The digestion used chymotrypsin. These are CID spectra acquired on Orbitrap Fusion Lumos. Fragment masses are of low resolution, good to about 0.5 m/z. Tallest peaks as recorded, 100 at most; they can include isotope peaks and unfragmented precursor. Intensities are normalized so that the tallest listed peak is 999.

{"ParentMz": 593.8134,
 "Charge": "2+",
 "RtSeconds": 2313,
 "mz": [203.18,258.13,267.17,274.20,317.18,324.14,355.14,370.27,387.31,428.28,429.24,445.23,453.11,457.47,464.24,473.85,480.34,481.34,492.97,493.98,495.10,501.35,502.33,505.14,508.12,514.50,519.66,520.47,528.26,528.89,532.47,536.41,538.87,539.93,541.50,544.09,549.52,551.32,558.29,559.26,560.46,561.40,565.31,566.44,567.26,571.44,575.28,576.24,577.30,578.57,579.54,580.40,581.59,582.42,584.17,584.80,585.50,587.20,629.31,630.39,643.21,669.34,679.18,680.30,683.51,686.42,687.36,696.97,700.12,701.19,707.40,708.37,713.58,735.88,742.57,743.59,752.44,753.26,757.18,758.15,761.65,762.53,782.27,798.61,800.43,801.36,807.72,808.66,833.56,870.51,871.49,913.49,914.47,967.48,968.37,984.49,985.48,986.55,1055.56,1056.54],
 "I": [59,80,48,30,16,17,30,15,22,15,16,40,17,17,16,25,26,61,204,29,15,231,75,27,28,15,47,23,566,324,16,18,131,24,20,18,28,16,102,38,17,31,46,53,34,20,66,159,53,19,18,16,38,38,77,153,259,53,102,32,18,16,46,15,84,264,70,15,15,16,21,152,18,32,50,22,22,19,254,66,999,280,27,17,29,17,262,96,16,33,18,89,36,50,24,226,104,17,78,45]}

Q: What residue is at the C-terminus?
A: L/I = leucine or isoleucine.

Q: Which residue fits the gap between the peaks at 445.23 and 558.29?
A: The peaks are 113.06 apart, matching leucine or isoleucine (L/I) with residue mass 113.08.

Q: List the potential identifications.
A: NAMQLQNLAAL, confident

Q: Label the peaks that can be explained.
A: b6 686.42 | y5 501.35 | b9 984.49 | p-H2O²⁺ 584.80 | b9 13C 985.48 | y6 629.31 | b5 558.29 | b8 913.49 | y5 13C 502.33 | b6 13C 687.36 | y2 203.18 | b9-NH3 967.48 | y7 742.57 | b4 445.23 | b5 13C 559.26 | b8 13C 914.47 | y8 870.51 | y6 13C 630.39 | y3 274.20 | b7 800.43 | b9-NH3 13C 968.37 | y7 13C 743.59 | y4 387.31 | y8 13C 871.49 | b7 13C 801.36